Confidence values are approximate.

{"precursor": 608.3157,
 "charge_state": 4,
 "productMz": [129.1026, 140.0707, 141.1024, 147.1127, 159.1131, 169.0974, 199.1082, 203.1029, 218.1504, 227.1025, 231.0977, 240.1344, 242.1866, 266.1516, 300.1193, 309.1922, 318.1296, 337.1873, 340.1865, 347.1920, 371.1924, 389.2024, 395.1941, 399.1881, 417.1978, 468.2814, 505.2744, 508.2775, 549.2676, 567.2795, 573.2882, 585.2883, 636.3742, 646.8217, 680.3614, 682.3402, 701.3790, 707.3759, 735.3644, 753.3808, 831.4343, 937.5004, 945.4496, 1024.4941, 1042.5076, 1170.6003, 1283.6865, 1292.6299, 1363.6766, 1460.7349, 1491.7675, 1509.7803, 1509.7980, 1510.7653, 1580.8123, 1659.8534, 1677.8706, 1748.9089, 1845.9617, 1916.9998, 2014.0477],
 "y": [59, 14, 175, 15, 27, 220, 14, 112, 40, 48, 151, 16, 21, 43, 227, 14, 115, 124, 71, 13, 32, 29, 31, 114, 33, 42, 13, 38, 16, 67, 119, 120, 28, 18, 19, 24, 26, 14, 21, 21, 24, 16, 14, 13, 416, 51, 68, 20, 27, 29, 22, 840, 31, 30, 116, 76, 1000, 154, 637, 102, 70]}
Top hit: TESVPAPAPAPELKPDEKPEEAK
ID confidence: 0.99
Molecular formula: C107H172N26O38; Calculated mass: 2429.2326 Da; Precursor mass error: +0.5 ppm; Explained intensity: 95%; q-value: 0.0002; Organism: Trichoplusia ni; Precursor neutral mass: 2429.234 Da
Fragment assignments: {"y1-H2O": 129.1026, "PA-CO internal": 141.1024, "y1": 147.1127, "PA internal": 169.0974, "PE-CO internal": 199.1082, "a2": 203.1029, "y2": 218.1504, "PE internal": 227.1025, "b2": 231.0977, "APA internal": 240.1344, "LK internal": 242.1866, "PAP internal": 266.1516, "b3-H2O": 300.1193, "b3": 318.1296, "PAPA internal": 337.1873, "PEL internal": 340.1865, "y3": 347.1920, "a4": 389.2024, "PAPE internal": 395.1941, "b4-H2O": 399.1881, "b4": 417.1978, "PELK internal": 468.2814, "PAPAPA internal": 505.2744, "PAPEL internal": 508.2775, "b6-H2O": 567.2795, "y5": 573.2882, "b6": 585.2883, "PAPELK internal": 636.3742, "PELKPD internal": 680.3614, "b7": 682.3402, "y6": 701.3790, "b8-H2O": 735.3644, "b8": 753.3808, "y8": 945.4496, "y9-H2O": 1024.4941, "y9": 1042.5076, "y10": 1170.6003, "y11": 1283.6865, "y13-H2O": 1491.7675, "y13": 1509.7803, "y14": 1580.8123, "y15-H2O": 1659.8534, "y15": 1677.8706, "y16": 1748.9089, "y17": 1845.9617, "y18": 1916.9998, "y19": 2014.0477}

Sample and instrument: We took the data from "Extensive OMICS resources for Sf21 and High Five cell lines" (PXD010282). Species listed for the study: Spodoptera frugiperda and Trichoplusia ni. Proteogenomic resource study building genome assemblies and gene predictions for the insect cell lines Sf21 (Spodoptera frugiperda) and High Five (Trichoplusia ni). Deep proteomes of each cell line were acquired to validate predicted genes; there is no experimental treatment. Sample conditions: strain: High Five; material: cells; extract: tryptic peptides, high pH reversed-phase prefractionated; method: MaxQuant Andromeda peak list, HCD FTMS. The protein sample was treated with trypsin for digestion. Multiply charged fragments may be listed at their singly charged m/z, since the data were charge-deconvoluted.